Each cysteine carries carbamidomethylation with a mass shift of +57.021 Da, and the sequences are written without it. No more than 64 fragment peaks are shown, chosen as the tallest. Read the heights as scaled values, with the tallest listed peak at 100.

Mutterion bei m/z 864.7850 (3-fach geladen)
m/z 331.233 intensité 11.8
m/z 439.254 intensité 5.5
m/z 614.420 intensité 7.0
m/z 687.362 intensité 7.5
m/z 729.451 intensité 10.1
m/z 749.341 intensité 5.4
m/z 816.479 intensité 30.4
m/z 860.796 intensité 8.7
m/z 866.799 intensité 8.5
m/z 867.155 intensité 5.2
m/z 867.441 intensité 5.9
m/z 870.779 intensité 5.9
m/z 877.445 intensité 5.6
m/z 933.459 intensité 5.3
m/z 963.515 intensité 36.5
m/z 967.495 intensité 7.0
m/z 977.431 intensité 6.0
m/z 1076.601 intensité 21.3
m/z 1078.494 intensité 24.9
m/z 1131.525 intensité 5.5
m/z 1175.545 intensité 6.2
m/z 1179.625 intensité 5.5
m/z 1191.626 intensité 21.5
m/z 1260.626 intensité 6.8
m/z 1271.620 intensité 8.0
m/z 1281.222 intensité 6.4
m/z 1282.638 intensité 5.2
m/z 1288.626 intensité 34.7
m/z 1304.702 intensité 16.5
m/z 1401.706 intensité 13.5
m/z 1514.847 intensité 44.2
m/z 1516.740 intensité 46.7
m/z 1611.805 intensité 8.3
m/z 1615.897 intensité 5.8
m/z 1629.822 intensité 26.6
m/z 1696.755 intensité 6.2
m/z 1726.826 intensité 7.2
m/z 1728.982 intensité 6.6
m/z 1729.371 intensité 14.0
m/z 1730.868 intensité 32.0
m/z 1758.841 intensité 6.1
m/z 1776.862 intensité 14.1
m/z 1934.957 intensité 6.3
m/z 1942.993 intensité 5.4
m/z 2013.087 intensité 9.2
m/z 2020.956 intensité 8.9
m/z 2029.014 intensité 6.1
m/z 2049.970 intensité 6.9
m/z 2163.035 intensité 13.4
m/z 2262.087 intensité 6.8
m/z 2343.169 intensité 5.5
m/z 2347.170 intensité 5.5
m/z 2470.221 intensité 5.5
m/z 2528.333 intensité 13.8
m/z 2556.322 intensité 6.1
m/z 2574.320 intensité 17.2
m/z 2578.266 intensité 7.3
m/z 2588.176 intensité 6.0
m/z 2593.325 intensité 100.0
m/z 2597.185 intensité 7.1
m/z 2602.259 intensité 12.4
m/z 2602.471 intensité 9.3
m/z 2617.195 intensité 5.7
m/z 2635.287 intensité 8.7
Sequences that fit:
#1 SFYNVHTQTPLLDLM[Oxidation]SDALVLAK (confident)
Mods: oxidation on M15; Formula: C117H186N28O36S; Calculated monoisotopic mass: 2591.3305 Da; Precursor mass error: +1.0 ppm; Share of listed intensity explained: 51%; From protein: Glycylpeptide N-tetradecanoyltransferase 1 (Nmt1, O70310); Cleavage: one end was not made by the enzyme; Residues whose order the peaks leave open: S1-F2, Y3-Q8, L21-K23
Ion assignments:
1516.74 b13
1514.85 y14
963.52 y9
1288.63 b11
816.48 y8
1629.82 b14
1078.49 b9
1191.63 y11
1076.60 y10
1304.70 y12
1776.86 b15
1401.71 b12
2163.04 b19
331.23 y3
729.45 y7
1611.81 b14-H2O
614.42 y6
2049.97 b18
1260.63 a11
2262.09 b20
1175.55 b10
1758.84 b15-H2O
1615.90 y15
439.25 PLLD internal
1179.63 y21 2+

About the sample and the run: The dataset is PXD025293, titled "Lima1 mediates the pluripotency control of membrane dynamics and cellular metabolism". Sample from Mus musculus. The sample: treatment: proximity-dependent biotinylation of Lima1 interactors; extract: anti-biotin antibody enrichment of biotinylated peptides. Digested with trypsin. Spectra from timsTOF Pro. Where isotope peaks gave a fragment's charge, it was converted to its singly charged m/z.